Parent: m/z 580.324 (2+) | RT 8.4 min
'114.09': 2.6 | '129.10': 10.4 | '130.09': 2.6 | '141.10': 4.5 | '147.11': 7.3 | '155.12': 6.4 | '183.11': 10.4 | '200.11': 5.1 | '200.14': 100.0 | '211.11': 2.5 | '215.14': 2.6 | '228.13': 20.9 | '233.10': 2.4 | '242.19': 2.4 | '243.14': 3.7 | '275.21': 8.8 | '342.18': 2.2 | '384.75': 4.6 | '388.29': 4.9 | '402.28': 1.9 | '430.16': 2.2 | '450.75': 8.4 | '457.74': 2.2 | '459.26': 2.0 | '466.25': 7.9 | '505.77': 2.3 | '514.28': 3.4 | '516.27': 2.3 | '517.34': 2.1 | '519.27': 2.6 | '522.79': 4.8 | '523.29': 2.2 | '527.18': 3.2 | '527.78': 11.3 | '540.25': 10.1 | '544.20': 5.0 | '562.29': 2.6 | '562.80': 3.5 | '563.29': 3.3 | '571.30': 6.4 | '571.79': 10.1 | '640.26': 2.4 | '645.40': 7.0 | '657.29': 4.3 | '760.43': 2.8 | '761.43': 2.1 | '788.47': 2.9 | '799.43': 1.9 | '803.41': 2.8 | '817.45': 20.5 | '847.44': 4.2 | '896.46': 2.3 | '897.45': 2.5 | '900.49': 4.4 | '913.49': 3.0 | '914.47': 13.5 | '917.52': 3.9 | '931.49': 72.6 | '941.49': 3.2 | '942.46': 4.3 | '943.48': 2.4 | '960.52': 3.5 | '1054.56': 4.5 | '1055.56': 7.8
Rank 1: IEELDEKRK, good, 90%
Molecular formula: C49H86N14O18
Bonds covered: 3 of 8
Observed mass: 1158.633 Da
Order taken from the database: I1-E2, L4-R8
Identified fragments:
mz,ion
129.10,y1-H2O
130.09,y1-NH3
147.11,y1
215.14,a2
243.14,b2
450.75,y7-NH3^2
459.26,y7^2
788.47,y6
900.49,y7-NH3
917.52,y7

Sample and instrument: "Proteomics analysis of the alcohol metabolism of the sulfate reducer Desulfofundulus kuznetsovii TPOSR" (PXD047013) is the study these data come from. Taxonomy: Desulfofundulus sp. TPOSR. For digestion, trypsin was used. The fragmentation method was HCD, and the measurements were made on Orbitrap Exploris 480.